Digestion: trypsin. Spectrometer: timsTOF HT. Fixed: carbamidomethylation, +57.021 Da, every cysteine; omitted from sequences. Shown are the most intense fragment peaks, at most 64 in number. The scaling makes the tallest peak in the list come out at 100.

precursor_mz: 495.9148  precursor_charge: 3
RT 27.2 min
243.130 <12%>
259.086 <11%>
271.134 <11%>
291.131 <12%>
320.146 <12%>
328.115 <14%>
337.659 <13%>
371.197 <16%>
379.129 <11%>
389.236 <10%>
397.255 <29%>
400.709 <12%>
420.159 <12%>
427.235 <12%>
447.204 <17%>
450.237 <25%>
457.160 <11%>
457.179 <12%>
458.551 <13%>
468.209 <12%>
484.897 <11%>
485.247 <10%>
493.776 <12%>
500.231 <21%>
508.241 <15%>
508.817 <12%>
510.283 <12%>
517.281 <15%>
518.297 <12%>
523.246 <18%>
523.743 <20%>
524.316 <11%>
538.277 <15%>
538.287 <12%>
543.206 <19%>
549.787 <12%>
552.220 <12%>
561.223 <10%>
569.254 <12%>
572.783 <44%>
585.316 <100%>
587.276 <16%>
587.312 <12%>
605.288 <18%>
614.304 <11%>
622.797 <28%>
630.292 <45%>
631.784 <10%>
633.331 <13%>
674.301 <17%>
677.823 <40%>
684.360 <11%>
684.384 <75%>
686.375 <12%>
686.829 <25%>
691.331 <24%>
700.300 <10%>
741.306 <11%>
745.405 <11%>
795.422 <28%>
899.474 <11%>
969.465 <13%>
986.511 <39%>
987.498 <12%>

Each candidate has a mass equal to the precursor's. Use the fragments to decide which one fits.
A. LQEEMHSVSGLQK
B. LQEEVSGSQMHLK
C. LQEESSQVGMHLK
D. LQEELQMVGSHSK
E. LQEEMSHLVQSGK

Which one? C, LQEESSQVGMHLK.

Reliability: 99%
Fragment matches: 397.255 y3+; 585.316 y5+; 684.384 y6+; 899.474 y8+; 450.237 y8++; 986.511 y9+; 622.797 y11++; 686.829 y12++; 371.197 b3+; 500.231 b4+; 587.276 b5+; 674.301 b6+; 510.283 y4-H2O+; 795.422 y7-NH3+; 969.465 y9-NH3+; 485.247 y9-NH3++; 677.823 y12-H2O++; 569.254 b5-H2O+